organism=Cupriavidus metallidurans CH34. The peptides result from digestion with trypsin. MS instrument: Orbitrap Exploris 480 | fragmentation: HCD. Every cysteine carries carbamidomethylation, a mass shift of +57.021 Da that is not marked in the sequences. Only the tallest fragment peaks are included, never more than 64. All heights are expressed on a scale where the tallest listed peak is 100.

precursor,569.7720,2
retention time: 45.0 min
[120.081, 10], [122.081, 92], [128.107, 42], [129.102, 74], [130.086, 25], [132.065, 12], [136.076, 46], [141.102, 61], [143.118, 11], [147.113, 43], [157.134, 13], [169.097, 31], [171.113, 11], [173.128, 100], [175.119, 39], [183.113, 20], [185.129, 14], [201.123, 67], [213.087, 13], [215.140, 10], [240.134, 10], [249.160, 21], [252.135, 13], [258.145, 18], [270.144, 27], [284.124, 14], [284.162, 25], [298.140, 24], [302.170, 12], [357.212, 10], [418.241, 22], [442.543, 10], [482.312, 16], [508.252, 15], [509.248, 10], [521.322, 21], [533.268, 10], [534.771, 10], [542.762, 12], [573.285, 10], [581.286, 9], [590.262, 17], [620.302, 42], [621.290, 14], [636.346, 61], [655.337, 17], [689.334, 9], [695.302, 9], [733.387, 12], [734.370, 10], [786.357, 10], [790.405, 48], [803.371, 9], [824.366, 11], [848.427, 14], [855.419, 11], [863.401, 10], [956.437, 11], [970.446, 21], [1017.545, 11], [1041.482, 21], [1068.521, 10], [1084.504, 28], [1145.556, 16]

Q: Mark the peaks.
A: 147.113 [y1 +K], 655.337 [y5], 855.419 [y7 +EA], 970.446 [y8 +D], 1041.482 [y9 +A], 169.097 [b2 +PA], 284.124 [b3 +D], 129.102 [y1-18], 130.086 [y1-17], 258.145 [y2-18], 141.102 [a2]

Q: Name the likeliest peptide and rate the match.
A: PADEAHLEEK
Assignment confidence: 0.99

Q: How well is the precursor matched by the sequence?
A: The error is -0.7 ppm relative to the theoretical m/z of 569.7724.

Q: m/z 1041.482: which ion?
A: The peak at m/z 1041.482 is assigned to y9, which represents the last 9 residues (ADEAHLEEK), charge 1+.

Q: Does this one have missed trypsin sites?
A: No missed sites.